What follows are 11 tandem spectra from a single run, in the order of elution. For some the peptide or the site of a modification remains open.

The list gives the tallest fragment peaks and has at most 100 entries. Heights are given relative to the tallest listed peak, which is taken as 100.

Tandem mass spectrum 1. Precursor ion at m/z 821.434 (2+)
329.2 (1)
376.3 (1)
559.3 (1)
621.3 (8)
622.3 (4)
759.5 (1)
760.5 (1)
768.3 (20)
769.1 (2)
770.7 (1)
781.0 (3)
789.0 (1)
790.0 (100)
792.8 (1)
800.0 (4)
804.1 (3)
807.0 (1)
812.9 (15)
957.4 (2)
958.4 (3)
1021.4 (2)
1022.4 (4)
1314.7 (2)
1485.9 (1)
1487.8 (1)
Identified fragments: {"329.2": "b1", "376.3": "y1", "559.3": "b3", "621.3": "y4", "622.3": "y4 isotope", "759.5": "b5"}
Match: (tmt)-VTETVM(ox)N(deam)GGMK(tmt)
Reliability: 75%
Alternative assignments: -

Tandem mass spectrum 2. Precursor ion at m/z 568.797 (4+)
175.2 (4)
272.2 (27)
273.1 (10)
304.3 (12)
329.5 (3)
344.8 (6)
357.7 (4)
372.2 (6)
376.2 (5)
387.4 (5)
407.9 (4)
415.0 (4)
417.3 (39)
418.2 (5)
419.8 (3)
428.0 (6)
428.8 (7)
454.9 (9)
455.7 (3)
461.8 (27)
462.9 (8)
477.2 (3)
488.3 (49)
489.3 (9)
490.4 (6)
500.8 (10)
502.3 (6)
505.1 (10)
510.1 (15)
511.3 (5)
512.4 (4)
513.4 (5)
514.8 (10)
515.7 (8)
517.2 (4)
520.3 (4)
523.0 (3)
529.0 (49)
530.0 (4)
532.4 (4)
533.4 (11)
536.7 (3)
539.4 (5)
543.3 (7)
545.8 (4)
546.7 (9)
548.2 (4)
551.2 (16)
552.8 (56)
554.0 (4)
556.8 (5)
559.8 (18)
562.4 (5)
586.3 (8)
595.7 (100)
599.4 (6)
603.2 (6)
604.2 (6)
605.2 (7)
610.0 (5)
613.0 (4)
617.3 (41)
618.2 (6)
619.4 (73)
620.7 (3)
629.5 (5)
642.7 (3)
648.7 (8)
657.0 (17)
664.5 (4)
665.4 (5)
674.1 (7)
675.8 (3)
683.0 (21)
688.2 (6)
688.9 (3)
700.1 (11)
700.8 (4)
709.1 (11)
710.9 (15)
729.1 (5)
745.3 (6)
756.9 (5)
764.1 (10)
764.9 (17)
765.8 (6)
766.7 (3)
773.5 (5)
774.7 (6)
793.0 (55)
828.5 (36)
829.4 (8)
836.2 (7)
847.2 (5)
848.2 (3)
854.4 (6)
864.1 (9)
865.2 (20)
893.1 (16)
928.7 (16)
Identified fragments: {"175.2": "y1", "304.3": "y2", "417.3": "y3", "418.2": "y3 isotope", "454.9": "y8++", "488.3": "y4", "489.3": "y4 isotope", "529.0": "b14+++", "552.8": "b15+++", "595.7": "b16+++", "617.3": "y5", "618.2": "y5 isotope", "619.4": "b17+++", "683.0": "b12++", "700.1": "y14-H2O++ or b19+++", "709.1": "y14++", "710.9": "y18+++", "764.9": "b13++", "793.0": "b14++", "828.5": "b15++", "893.1": "b16++", "928.7": "b17++"}
Match: AAWGK(tmt)IGGHGAEYGAEALER
Reliability: 99%
Alternative assignments: -
Chemical formula: C98[13C]4H155N28[15N]O30 | Cleavages seen: 10 of 19

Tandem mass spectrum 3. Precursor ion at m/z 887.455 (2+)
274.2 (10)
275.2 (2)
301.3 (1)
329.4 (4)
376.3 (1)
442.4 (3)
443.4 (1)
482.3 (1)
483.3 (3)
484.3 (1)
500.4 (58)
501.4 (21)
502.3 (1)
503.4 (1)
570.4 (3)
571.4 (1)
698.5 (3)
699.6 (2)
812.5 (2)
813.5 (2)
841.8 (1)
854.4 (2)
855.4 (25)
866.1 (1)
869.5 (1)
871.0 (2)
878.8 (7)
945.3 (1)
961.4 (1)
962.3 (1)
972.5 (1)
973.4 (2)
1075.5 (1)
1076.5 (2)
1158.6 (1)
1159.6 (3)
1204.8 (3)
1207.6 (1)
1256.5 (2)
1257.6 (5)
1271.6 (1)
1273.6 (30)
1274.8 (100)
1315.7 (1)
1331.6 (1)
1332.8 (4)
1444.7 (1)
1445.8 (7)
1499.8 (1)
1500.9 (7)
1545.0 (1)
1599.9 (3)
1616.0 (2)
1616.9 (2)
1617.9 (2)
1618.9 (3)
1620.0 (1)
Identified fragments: {"274.2": "y2", "329.4": "b1", "442.4": "b2", "443.4": "b2 isotope", "483.3": "y4-NH3", "484.3": "y4-NH3 isotope", "500.4": "y4", "501.4": "y4 isotope", "570.4": "b3", "698.5": "b4", "699.6": "b4 isotope", "812.5": "b5", "1273.6": "b8"}
Match: (tmt)-VIQQNC(cam)WDPEVR selected as M+1
Reliability: 65%
Alternative assignments: (tmt)-VIQQN(deam)C(cam)WDPEVR - 25%; (tmt)-VIQQ(deam)NC(cam)WDPEVR - 5%
Protein's organism: Mus musculus

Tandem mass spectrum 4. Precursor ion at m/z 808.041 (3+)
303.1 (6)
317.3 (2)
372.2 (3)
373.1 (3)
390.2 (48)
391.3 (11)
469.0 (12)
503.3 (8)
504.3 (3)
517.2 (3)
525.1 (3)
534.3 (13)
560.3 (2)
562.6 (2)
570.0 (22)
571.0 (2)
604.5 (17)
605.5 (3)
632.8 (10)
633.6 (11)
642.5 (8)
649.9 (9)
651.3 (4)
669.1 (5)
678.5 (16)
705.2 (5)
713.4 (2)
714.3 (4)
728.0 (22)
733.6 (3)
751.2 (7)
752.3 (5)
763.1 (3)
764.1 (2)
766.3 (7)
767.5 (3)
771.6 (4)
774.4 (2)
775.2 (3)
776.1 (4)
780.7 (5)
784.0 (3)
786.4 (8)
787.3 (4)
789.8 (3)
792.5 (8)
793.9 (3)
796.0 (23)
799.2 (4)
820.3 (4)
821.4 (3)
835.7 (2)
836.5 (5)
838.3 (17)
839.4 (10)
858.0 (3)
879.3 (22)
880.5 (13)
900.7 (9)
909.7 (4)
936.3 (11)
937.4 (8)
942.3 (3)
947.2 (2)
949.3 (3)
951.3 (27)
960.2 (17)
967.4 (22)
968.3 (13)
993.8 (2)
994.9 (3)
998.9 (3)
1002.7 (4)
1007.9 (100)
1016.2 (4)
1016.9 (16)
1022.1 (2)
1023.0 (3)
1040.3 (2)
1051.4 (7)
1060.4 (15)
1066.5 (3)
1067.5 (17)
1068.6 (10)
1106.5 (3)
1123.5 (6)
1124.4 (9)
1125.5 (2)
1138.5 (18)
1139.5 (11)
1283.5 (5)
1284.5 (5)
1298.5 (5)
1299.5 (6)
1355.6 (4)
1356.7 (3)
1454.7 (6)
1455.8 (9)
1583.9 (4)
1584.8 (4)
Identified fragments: {"303.1": "y2", "372.2": "y3-H2O", "390.2": "y3", "391.3": "y3 isotope", "503.3": "y4", "504.3": "y4 isotope", "570.0": "b9++", "604.5": "y5", "605.5": "y5 isotope", "649.9": "b10++", "651.3": "b4", "678.5": "b11++", "728.0": "b12++", "751.2": "y6", "766.3": "b5", "792.5": "b13++", "820.3": "y7-H2O", "838.3": "y7", "839.4": "y7 isotope", "879.3": "b6", "880.5": "b6 isotope", "936.3": "b7", "937.4": "b7 isotope", "960.2": "b16++", "967.4": "y8", "968.3": "y8 isotope", "1007.9": "b17-H2O++", "1016.9": "b17++", "1060.4": "b18++", "1066.5": "y9", "1067.5": "b8", "1068.6": "b8 isotope", "1123.5": "y10", "1124.4": "b19++", "1138.5": "b9", "1139.5": "b9 isotope", "1283.5": "y11", "1298.5": "b10", "1355.6": "b11", "1356.7": "b11 isotope", "1454.7": "b12"}
Match: (tmt)-NGSYDIGMAC(cam)GVESM(ox)TLSQR selected as M+1
Reliability: 98%
Alternative assignments: -
Chemical formula: C95[13C]4H162N27[15N]O36S3 | Cleavages seen: 16 of 19 | Protein's organism: Mus musculus

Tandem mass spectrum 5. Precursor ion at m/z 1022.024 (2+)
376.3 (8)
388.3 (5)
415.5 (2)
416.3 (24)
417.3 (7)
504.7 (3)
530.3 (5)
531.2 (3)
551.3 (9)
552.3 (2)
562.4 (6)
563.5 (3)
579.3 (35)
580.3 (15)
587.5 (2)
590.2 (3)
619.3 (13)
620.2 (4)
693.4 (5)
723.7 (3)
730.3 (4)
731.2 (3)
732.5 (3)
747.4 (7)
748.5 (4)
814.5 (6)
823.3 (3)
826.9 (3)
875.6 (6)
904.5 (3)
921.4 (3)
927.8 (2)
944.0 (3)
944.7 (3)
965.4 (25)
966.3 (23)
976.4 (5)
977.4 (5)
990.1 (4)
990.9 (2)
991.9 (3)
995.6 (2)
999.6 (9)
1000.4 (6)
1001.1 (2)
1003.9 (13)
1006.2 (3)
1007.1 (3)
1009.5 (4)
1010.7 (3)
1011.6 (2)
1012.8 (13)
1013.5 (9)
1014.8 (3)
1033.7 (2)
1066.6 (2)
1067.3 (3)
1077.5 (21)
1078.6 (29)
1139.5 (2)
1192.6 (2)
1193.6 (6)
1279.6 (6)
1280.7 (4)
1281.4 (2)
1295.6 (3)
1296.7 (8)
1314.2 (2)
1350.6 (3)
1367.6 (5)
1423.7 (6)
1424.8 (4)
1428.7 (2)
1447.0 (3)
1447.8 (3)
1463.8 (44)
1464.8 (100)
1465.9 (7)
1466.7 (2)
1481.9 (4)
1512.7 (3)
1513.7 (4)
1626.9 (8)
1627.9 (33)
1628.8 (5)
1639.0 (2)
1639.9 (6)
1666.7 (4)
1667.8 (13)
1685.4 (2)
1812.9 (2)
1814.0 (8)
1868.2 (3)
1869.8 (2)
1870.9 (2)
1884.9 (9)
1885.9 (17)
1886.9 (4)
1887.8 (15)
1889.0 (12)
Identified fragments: {"376.3": "y1", "388.3": "a1", "416.3": "b1", "417.3": "b1 isotope", "551.3": "a2", "562.4": "y2", "579.3": "b2", "580.3": "b2 isotope", "619.3": "y3", "620.2": "y3 isotope", "730.3": "y4-NH3", "747.4": "y4", "748.5": "y4 isotope", "875.6": "y5", "965.4": "b6", "1012.8": "p-H2O++", "1013.5": "p-NH3++", "1066.6": "b7", "1077.5": "y7", "1192.6": "y8", "1279.6": "y9", "1280.7": "y9 isotope", "1295.6": "b9", "1423.7": "b10", "1424.8": "b10 isotope", "1463.8": "y11", "1626.9": "y12", "1666.7": "b12"}
Match: (tmt)-WYPSSDTTQQGWK(tmt) selected as M+1
Reliability: 98%
Alternative assignments: -
Chemical formula: C88[13C]8H138N20[15N]2O27 | Cleavages seen: 11 of 12 | Protein's organism: Mus musculus

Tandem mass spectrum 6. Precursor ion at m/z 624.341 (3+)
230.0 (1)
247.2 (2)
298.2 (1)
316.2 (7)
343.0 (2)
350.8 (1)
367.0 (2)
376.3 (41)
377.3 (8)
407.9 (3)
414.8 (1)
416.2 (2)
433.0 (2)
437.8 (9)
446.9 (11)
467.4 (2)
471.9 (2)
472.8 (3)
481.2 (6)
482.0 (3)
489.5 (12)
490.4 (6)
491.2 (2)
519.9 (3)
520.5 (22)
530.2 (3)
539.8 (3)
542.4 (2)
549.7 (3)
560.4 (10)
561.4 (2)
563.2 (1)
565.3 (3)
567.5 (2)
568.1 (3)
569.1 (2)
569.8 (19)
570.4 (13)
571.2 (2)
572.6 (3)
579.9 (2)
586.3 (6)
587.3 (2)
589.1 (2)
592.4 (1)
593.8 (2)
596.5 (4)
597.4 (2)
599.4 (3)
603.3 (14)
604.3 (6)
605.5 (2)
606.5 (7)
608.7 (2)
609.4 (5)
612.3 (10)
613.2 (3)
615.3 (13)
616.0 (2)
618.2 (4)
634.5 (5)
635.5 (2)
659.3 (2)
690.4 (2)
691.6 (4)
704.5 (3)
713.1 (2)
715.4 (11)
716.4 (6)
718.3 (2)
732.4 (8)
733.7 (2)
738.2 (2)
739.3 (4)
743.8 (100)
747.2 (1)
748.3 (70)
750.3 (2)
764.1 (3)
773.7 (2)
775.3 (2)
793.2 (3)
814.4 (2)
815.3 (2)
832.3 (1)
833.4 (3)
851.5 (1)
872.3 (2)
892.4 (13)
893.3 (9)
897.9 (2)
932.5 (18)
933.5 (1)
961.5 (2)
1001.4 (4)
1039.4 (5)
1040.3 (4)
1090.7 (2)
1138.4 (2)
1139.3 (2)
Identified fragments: {"376.3": "y1", "377.3": "y1 isotope", "437.8": "b6-H2O++", "446.9": "b6++", "489.5": "y2 or y6++", "520.5": "b7++", "569.8": "b8++", "603.3": "y3", "604.3": "y3 isotope", "715.4": "y4-NH3", "716.4": "y4-NH3 isotope", "732.4": "y4", "748.3": "b11++", "775.3": "b5-H2O", "892.4": "b6", "893.3": "b6 isotope", "1039.4": "b7", "1040.3": "b7 isotope"}
Match: (tmt)-GEM(ox)ETVFVENLK(tmt) selected as M+1
Reliability: 95%
Alternative assignments: (tmt)-GEM(ox)ETVFVEN(deam)LK(tmt) - 5%
Chemical formula: C77[13C]8H138N16[15N]2O26S | Cleavages seen: 5 of 11 | Protein's organism: Mus musculus

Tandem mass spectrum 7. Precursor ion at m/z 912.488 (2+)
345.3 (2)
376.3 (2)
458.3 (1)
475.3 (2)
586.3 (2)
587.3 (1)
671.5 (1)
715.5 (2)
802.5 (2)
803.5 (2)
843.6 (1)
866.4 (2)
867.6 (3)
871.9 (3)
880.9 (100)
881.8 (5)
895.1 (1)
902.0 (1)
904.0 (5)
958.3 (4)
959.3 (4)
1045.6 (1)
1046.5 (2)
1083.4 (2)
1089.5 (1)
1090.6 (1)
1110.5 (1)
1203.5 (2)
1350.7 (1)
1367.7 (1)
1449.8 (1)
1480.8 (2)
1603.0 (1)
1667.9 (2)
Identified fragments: {"376.3": "y1", "475.3": "y2", "715.5": "b4", "958.3": "b7", "1089.5": "b8"}
Match: (tmt)-DIQEGADMLM(ox)VK(tmt)
Reliability: 80%
Alternative assignments: (tmt)-DIQEGADM(ox)LMVK(tmt) - 5%
Protein's organism: Mus musculus

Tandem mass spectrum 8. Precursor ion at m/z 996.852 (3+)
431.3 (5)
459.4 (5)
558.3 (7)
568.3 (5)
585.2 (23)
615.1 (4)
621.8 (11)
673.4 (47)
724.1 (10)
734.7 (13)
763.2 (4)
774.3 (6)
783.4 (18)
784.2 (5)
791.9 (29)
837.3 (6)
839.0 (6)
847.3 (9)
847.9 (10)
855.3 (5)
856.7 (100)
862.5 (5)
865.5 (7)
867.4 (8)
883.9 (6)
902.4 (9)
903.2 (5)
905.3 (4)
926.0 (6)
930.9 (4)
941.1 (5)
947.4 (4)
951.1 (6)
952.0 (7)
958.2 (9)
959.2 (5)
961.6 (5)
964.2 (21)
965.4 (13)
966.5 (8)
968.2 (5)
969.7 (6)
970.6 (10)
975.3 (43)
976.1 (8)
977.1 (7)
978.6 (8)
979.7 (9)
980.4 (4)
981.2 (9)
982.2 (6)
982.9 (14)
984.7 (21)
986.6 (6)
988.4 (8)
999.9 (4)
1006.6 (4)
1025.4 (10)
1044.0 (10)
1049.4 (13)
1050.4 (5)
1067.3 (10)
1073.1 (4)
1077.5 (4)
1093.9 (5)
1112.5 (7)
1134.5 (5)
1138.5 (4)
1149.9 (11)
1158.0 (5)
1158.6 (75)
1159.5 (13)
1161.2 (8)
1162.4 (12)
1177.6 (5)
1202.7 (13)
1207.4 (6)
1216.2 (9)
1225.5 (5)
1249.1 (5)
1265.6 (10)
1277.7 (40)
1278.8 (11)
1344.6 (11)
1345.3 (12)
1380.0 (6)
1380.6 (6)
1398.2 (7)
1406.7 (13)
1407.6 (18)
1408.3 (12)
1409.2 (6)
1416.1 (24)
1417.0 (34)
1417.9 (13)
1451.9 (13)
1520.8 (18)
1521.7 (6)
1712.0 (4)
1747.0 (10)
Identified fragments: {"431.3": "a3", "459.4": "b3", "558.3": "b4", "568.3": "y5-NH3", "585.2": "y5", "621.8": "y10++", "673.4": "b5", "734.7": "y12++", "774.3": "b6", "791.9": "y13++", "847.9": "y14-NH3++ or y14-H2O++", "856.7": "y14++", "902.4": "b7", "903.2": "b7 isotope", "970.6": "y16++", "1044.0": "y17++", "1158.6": "y19++", "1202.7": "b19++", "1216.2": "y20++", "1265.6": "y21++", "1277.7": "b10", "1278.8": "b10 isotope", "1344.6": "y23++", "1406.7": "b11", "1407.6": "b23++", "1520.8": "b12", "1521.7": "b12 isotope", "1712.0": "y14", "1747.0": "b14"}
Match: (tmt)-AGTVDTQFIDENPELFQLRPAQNR
Reliability: 99%
Alternative assignments: -
Chemical formula: C128[13C]4H207N36[15N]O42 | Cleavages seen: 13 of 23 | Cleavage: one end was not made by the enzyme

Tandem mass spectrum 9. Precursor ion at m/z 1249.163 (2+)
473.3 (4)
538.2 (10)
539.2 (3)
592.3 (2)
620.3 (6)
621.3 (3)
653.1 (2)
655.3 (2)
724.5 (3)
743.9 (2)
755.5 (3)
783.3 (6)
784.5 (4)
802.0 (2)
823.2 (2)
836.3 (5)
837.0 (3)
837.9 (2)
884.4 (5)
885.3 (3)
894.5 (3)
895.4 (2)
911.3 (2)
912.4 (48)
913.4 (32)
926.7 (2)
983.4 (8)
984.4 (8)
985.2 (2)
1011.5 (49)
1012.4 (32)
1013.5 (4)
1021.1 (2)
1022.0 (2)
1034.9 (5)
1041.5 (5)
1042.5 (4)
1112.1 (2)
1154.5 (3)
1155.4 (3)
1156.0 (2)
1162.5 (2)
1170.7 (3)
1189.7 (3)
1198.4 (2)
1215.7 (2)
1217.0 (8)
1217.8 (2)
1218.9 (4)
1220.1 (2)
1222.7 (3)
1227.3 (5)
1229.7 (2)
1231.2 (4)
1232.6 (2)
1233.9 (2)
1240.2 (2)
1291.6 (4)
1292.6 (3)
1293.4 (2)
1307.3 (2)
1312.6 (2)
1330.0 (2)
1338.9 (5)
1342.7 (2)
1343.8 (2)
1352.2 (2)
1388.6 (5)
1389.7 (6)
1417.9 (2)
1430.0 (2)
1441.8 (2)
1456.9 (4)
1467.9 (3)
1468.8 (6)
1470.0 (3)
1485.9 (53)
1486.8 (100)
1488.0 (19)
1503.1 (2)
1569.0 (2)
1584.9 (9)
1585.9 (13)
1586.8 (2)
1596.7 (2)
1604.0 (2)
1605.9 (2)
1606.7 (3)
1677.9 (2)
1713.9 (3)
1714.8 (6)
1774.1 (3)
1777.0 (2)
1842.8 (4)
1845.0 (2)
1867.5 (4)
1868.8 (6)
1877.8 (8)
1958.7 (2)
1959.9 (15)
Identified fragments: {"473.3": "b3", "538.2": "y4", "539.2": "y4 isotope", "592.3": "a4", "620.3": "b4", "621.3": "b4 isotope", "783.3": "b5", "784.5": "b5 isotope", "884.4": "a6", "912.4": "b6", "913.4": "b6 isotope", "1011.5": "b7", "1012.4": "b7 isotope", "1041.5": "y9", "1042.5": "y9 isotope", "1154.5": "y10", "1155.4": "y10 isotope", "1291.6": "y11", "1292.6": "y11 isotope", "1388.6": "y12", "1485.9": "y13", "1584.9": "y14", "1713.9": "y15"}
Match: (tmt)-GVSFYEVPPHLFAVADTVYR selected as M+1
Reliability: 99%
Alternative assignments: -
Chemical formula: C116[13C]4H175N26[15N]O31 | Cleavages seen: 10 of 19 | Protein's organism: Mus musculus

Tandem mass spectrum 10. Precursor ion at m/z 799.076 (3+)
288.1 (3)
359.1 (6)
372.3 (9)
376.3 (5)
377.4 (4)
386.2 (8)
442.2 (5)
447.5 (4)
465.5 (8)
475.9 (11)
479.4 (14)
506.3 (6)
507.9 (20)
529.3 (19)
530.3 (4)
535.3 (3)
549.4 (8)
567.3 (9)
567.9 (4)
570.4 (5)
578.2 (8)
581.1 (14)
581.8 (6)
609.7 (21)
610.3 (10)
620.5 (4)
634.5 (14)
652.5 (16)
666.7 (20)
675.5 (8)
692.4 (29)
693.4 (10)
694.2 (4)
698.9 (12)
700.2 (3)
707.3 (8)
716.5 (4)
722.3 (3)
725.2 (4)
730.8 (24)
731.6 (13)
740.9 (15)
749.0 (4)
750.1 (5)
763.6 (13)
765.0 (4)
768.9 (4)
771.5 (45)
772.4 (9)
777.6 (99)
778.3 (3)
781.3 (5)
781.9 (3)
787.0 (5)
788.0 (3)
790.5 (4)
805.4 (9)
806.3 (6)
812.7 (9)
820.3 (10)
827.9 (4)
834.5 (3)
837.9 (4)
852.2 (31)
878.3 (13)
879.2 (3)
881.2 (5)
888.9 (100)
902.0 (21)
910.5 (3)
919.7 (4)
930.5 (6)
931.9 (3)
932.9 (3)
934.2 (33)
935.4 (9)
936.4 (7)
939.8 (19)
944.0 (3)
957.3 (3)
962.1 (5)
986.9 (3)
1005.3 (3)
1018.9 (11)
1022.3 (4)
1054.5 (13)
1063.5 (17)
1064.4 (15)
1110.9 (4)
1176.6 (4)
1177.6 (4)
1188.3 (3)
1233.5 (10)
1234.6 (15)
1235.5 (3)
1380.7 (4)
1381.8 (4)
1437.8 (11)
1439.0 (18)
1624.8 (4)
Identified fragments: {"288.1": "y2", "359.1": "y3", "386.2": "b4++", "479.4": "b5++", "506.3": "b2", "507.9": "b6++", "529.3": "y5", "530.3": "y5 isotope", "581.1": "b7++", "609.7": "b8++", "666.7": "b9++", "692.4": "y6", "693.4": "y6 isotope", "730.8": "b10++", "771.5": "b4", "772.4": "b4 isotope", "805.4": "y7", "812.7": "y14++", "852.2": "b12++", "957.3": "b5", "962.1": "b14++", "1018.9": "b15++", "1054.5": "b16++", "1063.5": "y9", "1176.6": "y10", "1177.6": "y10 isotope", "1233.5": "y11", "1380.7": "y12", "1381.8": "y12 isotope", "1437.8": "y13"}
Match: (tmt)-M(ox)EQHWGFGLEELYGLALR selected as M+1
Reliability: 99%
Alternative assignments: -
Chemical formula: C107[13C]4H165N26[15N]O30S | Cleavages seen: 14 of 17 | Protein's organism: Mus musculus

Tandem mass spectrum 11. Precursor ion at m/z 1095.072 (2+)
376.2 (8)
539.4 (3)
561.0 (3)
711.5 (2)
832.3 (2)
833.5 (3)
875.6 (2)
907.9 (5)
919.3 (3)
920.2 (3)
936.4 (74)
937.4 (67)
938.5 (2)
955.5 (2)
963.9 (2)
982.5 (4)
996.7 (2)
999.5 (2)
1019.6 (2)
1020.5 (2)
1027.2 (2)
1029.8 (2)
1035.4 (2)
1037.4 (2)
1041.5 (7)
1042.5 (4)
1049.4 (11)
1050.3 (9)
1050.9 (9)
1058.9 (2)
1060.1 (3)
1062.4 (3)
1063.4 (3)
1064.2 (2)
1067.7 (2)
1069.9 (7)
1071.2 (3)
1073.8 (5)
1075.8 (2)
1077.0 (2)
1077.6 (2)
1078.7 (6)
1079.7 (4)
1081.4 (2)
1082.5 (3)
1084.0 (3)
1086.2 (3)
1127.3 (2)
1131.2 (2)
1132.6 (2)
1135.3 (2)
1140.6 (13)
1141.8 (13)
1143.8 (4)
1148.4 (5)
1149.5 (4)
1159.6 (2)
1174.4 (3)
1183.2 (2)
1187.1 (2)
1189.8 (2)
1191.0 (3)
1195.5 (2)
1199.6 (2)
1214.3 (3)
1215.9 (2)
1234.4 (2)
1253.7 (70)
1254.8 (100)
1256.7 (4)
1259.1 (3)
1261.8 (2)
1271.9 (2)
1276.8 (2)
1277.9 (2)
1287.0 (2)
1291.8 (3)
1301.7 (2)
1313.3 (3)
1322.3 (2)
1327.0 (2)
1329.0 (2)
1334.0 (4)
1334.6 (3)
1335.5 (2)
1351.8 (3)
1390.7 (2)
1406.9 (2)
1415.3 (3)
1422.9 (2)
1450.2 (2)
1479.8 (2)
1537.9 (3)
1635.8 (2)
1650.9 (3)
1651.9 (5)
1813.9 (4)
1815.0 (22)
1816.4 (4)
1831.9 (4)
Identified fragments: {"376.2": "y3", "711.5": "b5", "936.4": "y7", "1041.5": "b8", "1042.5": "b8 isotope", "1049.4": "y8", "1050.3": "y8 isotope", "1140.6": "b9", "1253.7": "b10", "1261.8": "y10", "1650.9": "b13", "1813.9": "b14"}
Match: (tmt)-EPVGVC(cam)GIVIPWNYPLM(ox)
Reliability: 50%
Alternative assignments: (tmt)-EPVGVC(cam)GIVIPWNYP(ox)LM - 20%

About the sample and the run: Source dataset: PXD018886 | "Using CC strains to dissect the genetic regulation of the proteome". Sample: Mus musculus. The sample: material: liver; strain: Collaborative Cross inbred strains (mixed); mixed: 10 Collaborative Cross mice of both sexes plus pooled reference channel. The protease here was trypsin. Instrument: Orbitrap Fusion Lumos, CID. Fragment tolerance: 0.5 m/z.